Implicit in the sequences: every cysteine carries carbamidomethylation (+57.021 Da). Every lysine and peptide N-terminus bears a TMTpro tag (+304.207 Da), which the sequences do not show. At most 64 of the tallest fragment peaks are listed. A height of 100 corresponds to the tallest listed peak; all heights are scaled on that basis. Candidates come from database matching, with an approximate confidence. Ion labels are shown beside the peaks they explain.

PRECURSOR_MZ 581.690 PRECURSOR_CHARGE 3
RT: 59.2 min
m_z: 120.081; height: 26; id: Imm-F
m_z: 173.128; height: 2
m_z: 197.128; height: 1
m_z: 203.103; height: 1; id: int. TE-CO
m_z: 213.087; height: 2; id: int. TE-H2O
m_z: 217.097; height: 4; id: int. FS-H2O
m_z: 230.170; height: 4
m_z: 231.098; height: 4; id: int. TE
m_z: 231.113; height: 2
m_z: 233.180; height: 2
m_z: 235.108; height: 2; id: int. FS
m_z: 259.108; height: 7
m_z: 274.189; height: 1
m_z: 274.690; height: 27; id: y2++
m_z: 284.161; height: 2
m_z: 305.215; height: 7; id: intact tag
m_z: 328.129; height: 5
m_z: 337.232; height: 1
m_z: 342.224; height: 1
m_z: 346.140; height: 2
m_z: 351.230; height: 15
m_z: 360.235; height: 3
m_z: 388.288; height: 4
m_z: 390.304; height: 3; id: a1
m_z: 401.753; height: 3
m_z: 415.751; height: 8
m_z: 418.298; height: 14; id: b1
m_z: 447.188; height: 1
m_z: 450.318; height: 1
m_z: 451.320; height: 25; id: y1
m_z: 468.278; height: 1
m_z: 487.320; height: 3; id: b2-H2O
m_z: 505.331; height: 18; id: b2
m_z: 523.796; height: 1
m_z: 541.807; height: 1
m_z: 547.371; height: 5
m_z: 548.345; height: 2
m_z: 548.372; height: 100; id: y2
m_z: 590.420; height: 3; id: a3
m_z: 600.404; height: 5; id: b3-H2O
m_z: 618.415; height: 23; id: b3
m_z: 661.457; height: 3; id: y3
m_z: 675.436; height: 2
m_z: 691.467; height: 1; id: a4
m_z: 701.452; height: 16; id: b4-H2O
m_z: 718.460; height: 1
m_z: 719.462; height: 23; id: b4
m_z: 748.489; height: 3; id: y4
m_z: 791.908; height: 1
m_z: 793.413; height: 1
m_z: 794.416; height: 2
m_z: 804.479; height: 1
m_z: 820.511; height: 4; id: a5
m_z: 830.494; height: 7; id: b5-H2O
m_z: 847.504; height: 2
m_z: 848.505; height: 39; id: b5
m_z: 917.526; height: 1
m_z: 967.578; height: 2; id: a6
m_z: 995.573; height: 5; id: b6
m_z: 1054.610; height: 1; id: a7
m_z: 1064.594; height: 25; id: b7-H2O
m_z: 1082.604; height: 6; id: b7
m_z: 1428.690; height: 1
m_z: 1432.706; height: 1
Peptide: LSLTEFSLPK
Confidence: 0.99
Modifications: only the fixed ones
Theoretical neutral mass: 1742.0475 Da
Explained intensity: 82%
Bonds covered: 9 of 9
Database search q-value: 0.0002
Observed mass: 1742.048 Da

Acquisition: Derived from Mus musculus. Experimental condition: material: cerebellum; tmt mix: wild type and Fmr1 knockout. The digestion used trypsin. Setup: Orbitrap Eclipse, HCD.